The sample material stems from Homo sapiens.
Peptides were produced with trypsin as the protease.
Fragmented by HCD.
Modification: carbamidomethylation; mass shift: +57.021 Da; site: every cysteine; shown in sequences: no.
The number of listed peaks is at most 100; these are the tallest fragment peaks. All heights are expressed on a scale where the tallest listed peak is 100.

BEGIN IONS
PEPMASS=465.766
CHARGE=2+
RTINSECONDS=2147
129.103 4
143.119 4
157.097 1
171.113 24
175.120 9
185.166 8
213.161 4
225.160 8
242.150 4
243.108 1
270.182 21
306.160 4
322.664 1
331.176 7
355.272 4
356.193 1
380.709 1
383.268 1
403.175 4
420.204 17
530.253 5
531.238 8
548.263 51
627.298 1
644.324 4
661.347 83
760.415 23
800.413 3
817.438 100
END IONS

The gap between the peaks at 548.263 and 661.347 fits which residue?
The step is 113.084; leucine or isoleucine (L/I) has residue mass 113.084 and matches it.

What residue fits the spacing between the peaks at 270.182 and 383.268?
A gap of 113.086 fits leucine or isoleucine (L/I), residue mass 113.084.

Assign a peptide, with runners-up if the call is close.
IGVLQNMR
Chance of being right: 99%
Alternatives: none found

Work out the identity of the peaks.
175.120 [y1] | 306.160 [y2] | 420.204 [y3] | 548.263 [y4] | 661.347 [y5] | 331.176 [y5^2] | 760.415 [y6] | 380.709 [y6^2] | 817.438 [y7] | 171.113 [b2] | 270.182 [b3] | 383.268 [b4] | 403.175 [y3-17] | 530.253 [y4-18] | 531.238 [y4-17] | 644.324 [y5-17] | 322.664 [y5-17^2] | 800.413 [y7-17] | 143.119 [a2] | 355.272 [a4] | 129.103 [int(GV-28)] | 157.097 [int(GV)] | 185.166 [int(VL-28)] | 213.161 [int(VL)] | 242.150 [int(LQ)] | 243.108 [int(QN)] | 356.193 [int(LQN)]

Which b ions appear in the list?
b2, b3 and b4.